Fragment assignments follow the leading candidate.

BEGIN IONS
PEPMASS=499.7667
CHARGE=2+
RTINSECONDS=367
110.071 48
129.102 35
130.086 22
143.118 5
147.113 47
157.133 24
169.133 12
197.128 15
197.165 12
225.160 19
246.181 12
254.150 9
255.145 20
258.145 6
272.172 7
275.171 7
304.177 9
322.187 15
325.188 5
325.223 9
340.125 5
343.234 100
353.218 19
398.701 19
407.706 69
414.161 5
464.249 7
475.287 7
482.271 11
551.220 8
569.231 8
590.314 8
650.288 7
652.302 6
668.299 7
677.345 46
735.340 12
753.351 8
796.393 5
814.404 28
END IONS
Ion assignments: 147.113 -> y1; 246.181 -> y2; 475.287 -> y4; 590.314 -> y5; 677.345 -> y6; 814.404 -> y7; 407.706 -> y7(2+); 464.249 -> y8(2+); 322.187 -> b3; 652.302 -> b6; 753.351 -> b7; 129.102 -> y1-H2O; 130.086 -> y1-NH3; 796.393 -> y7-H2O; 398.701 -> y7-H2O(2+); 304.177 -> b3-H2O; 735.340 -> b7-H2O; 157.133 -> a2; 340.125 -> internal-HSD; 110.071 -> immonium H
Sequences that fit:
1. ALHSDQTVK, 0.99
Modified residues: none
Formula: C42H71N13O15
Theoretical neutral mass: 997.5193 Da
Precursor error: -0.4 ppm
Explained intensity: 60%
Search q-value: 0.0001
Observed mass: 997.519 Da
Stretches of unproven order: none

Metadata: Sample origin: Homo sapiens. The sample: material: right atrium biopsy; clinical group: mitral valve regurgitation; fraction: 10. Proteins were subjected to digestion with trypsin. Instrument used: Q Exactive. Fragmentation used: HCD.